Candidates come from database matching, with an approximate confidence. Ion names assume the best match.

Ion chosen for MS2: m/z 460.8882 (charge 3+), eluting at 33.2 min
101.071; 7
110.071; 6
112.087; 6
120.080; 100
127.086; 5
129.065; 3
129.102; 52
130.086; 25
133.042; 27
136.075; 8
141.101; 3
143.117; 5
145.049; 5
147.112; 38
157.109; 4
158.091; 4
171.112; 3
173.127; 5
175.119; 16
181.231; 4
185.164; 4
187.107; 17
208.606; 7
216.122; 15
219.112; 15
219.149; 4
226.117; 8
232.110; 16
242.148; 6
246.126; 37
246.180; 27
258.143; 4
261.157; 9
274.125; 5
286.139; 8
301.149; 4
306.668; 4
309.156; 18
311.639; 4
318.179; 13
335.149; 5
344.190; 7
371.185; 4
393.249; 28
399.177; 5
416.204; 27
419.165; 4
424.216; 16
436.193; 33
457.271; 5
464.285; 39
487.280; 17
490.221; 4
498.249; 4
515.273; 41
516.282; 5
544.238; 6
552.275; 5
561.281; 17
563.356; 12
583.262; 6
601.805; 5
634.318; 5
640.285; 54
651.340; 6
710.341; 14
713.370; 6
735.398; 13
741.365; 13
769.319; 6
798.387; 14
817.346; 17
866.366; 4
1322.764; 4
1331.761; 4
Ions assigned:
ion	m/z
imm. R-NH3	112.087
imm. F	120.080
a1	133.042
y1-H2O	157.109
y1-NH3	158.091
y1	175.119
b3++	208.606
a2	232.110
b4++	258.143
b5++	306.668
y5-H2O++	311.639
y2	335.149
b6++	371.185
b3-NH3	399.177
b3	416.204
y3-NH3	419.165
y3	436.193
a4	487.280
b4-NH3	498.249
b4	515.273
y9-H2O++	552.275
y9++	561.281
y4	583.262
y10-H2O++	601.805
y5	640.285
a6	713.370
b6	741.365
y6	769.319
b7	798.387
y7	866.366
Proposed peptide: C[+57.0215]VRVPEGFTC[+57.0215]R (0.99)
PTMs: carbamidomethylation on C1 and carbamidomethylation on C10
Molecular formula: C57H93N19O17S2
Calculated mass: 1379.6438 Da
Precursor mass error: -0.8 ppm
Protein's organism: Homo sapiens
Measured neutral mass: 1379.643 Da
Order not fixed by the main ion series: C1-V2

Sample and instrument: The sample derives from Homo sapiens. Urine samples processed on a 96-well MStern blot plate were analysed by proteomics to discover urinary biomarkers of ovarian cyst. Proteins were proteolysed with trypsin. The peptide ions were fragmented by HCD.